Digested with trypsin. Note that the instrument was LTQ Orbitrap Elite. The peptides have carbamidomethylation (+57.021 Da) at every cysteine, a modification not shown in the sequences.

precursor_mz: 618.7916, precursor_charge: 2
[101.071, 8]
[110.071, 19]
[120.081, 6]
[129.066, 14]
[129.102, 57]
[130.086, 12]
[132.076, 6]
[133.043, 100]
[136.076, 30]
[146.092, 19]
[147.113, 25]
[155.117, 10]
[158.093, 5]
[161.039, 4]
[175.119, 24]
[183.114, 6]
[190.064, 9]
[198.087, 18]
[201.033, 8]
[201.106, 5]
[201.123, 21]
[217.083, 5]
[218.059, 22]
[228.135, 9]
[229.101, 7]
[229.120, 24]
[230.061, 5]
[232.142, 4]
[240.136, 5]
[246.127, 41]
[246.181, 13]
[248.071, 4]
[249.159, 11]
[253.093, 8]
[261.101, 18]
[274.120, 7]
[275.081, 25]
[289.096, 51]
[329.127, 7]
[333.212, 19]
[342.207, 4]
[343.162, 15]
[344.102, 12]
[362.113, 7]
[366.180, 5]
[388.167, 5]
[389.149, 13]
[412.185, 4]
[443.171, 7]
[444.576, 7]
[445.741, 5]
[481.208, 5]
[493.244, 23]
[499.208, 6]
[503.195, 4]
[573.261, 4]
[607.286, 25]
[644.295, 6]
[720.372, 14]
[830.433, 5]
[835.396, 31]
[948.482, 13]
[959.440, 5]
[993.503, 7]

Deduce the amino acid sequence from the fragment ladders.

The 2+ precursor at m/z 618.7916 corresponds to a neutral mass of 1235.569 Da.

The y ladder begins at 19.018 (water plus a proton) and is read from the C-terminus:
y1 147.113: +128.095 = K
y2 246.181: +99.068 = V
y3 333.212: +87.031 = S
y4 493.244: +160.032 = C(+57.02)
y5 607.286: +114.042 = N
y6 720.372: +113.086 = L/I
y7 835.396: +115.024 = D
y8 948.482: +113.086 = L/I
Whole peptide (MH+) minus the last y ion: 288.09 = perhaps C(+57.02) + Q (order unknown)

b ladder (N-terminus first), start = proton (1.007):
b? 129.066: +128.059 = perhaps Q, or A + G (order unknown)
b? 289.096: +160.030 = C(+57.02)

The steps fix {128.059}CLDLNCSVK, where a mass stands for residues that they leave open. L stands for leucine or isoleucine, which have the same mass.

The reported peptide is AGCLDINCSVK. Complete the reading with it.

- AG: calculated 128.059, observed 128.059
Its calculated mass is 1235.564 Da, and the precursor gives 1235.569.

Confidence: 99%
Fragment ions:
a(2): 101.071
b(2): 129.066
y(1)-H2O: 129.102
y(1)-NH3: 130.086
immonium C(cam): 133.043
y(1): 147.113
y(2): 246.181
a(3): 261.101
b(3): 289.096
y(3): 333.212
internal DIN: 343.162
internal NCS-H2O: 344.102
internal NCS: 362.113
internal INC: 388.167
internal CLD: 389.149
y(4): 493.244
internal DINC: 503.195
y(5): 607.286
y(6): 720.372
y(7): 835.396
y(8): 948.482